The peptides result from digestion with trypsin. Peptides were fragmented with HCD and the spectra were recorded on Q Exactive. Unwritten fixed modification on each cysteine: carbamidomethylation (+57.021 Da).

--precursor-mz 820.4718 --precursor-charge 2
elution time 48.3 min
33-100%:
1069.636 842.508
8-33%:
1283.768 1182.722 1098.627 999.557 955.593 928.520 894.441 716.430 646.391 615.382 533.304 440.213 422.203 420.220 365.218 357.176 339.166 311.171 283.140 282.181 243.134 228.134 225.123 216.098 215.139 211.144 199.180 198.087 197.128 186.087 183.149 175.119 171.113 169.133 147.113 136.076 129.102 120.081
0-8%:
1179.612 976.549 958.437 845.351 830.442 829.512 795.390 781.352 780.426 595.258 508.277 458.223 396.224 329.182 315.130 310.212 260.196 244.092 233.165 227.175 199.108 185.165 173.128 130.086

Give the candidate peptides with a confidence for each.
ELNTLNLPVLLGTSR - 99%

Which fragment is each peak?
y_8	842.508
y_10	1069.636
LP-28 internal	183.149
y_9	955.593
PV internal	197.128
a_2	215.139
b_4-18	440.213
y_11	1182.722
y_4	420.220
LP internal	211.144
y_1	175.119
NT internal	216.098
b_3-18	339.166
LG internal	171.113
b_2	243.134
PV-28 internal	169.133
NT-18 internal	198.087
b_3	357.176
LN internal	228.134
y_12	1283.768
b_2-18	225.123
y_5	533.304
y_6	646.391
LL-28 internal	199.180
b_4	458.223
LPV internal	310.212
LL internal	227.175
a_3	329.182
b_9-18	976.549
b_7-18	780.426

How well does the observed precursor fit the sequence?
The m/z calculates to 820.4725, so the error is -0.9 ppm.

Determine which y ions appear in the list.
y1, y4, y5, y6, y8, y9, y10, y11 and y12.

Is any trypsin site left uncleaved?
Zero.